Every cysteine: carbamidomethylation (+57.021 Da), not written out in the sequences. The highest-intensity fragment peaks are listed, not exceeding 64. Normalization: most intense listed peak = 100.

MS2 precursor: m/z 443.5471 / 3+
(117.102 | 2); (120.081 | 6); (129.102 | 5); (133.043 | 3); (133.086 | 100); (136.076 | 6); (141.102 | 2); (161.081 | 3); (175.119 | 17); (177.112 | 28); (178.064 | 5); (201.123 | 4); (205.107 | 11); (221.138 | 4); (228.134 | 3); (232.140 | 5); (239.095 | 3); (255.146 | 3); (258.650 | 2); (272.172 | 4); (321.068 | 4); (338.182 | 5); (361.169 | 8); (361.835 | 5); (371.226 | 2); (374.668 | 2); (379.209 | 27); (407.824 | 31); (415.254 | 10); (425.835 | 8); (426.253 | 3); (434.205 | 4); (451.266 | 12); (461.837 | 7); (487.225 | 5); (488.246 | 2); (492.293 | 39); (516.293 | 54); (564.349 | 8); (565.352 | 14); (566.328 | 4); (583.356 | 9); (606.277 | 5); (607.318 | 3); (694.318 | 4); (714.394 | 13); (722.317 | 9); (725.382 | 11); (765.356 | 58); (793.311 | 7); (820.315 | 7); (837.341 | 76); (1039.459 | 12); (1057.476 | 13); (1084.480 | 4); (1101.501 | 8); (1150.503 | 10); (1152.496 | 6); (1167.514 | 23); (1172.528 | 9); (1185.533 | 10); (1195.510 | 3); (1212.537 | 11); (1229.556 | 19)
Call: none found
Precursor neutral mass: 1327.619 Da

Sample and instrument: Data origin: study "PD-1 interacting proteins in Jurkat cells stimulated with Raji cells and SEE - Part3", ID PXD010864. The sample was obtained from Homo sapiens. Jurkat-Raji cell pellets lysed in n-dodecyl-beta-maltoside buffer; PD-1-OST complexes purified on Strep-Tactin Sepharose and eluted with D-biotin; trypsin digestion; Orbitrap Fusion Lumos DDA with HCD for spectral library, quantification by SWATH-MS. Sample conditions: strain: Jurkat T cells with Raji B cells; material: cell lysate; extract: Strep-Tactin affinity purification of PD-1 complexes. For digestion, trypsin was used. The mass spectrometer used for acquisition was Orbitrap Fusion Lumos. Where isotope peaks gave a fragment's charge, it was converted to its singly charged m/z.